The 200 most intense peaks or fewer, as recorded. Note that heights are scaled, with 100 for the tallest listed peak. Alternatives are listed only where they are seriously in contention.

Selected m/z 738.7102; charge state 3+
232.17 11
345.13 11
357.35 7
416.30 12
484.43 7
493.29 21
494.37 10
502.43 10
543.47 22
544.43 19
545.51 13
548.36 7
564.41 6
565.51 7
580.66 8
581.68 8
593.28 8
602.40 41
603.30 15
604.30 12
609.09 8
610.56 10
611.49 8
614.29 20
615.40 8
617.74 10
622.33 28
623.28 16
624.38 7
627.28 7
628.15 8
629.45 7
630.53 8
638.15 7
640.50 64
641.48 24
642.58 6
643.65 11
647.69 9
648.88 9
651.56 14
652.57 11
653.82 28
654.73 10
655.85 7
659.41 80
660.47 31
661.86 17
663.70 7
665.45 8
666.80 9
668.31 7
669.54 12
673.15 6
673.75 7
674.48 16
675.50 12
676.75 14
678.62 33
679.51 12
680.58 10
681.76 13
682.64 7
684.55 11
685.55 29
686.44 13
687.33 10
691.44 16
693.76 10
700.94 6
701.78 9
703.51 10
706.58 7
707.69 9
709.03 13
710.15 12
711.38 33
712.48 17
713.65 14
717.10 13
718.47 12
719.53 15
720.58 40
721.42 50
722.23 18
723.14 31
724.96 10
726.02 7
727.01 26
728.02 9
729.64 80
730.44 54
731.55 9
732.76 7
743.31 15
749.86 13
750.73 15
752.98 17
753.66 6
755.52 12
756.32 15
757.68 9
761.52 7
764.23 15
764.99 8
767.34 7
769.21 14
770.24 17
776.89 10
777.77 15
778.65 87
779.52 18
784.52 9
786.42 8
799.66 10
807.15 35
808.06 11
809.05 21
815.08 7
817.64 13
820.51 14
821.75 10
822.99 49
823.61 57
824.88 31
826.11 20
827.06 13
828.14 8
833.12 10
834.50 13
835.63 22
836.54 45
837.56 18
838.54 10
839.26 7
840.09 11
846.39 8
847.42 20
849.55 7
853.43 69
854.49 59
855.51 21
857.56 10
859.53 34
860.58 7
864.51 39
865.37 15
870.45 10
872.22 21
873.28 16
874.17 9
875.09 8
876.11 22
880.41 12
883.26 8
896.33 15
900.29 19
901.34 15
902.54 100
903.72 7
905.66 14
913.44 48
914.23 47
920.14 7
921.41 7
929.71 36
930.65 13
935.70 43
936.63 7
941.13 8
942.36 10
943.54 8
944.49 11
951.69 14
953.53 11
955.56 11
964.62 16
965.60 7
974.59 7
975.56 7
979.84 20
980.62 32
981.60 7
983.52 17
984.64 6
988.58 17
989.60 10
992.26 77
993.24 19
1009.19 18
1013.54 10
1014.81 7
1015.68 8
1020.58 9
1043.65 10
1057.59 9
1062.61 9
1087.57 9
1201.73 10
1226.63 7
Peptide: AAITN[Deamidated]AWGKVNVEEAGGEALGR
Chance of being right: 85%
Alternative assignments: AAITNAWGKVN[Deamidated]VEEAGGEALGR, 5%
The fragments leave the site open.
Elemental formula: C95H152N28O33
Mass error: +0.5 ppm
Explained intensity: 24%
Backbone bonds with an ion: 16 of 21
Observed mass: 2213.109 Da
What each peak is under the best match: 232.17 y2; 416.30 y4; 602.40 y6; 659.41 y7; 730.44 y8; 859.53 y9; 988.58 y10; 1087.57 y11; 1201.73 y12; 836.54 y16(2+); 872.22 y17(2+); 929.71 y18(2+); 357.35 b4; 786.42 b8; 1013.54 b10; 564.41 b11(2+); 1226.63 b12; 678.62 b13(2+); 778.65 b15(2+); 807.15 b16(2+); 835.63 b17(2+); 935.70 b19(2+); 992.26 b20(2+); 1020.58 b21(2+); 711.38 b7-18; 603.30 y6 iso1; 660.47 y7 iso1; 731.55 y8 iso1; 860.58 y9 iso1; 989.60 y10 iso1

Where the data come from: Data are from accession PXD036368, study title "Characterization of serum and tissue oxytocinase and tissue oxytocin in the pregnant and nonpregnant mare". The biological source of the sample is Equus caballus. The protease used was trypsin. The data come from Orbitrap Fusion. MS2 resolution: low (0.5 m/z tolerance).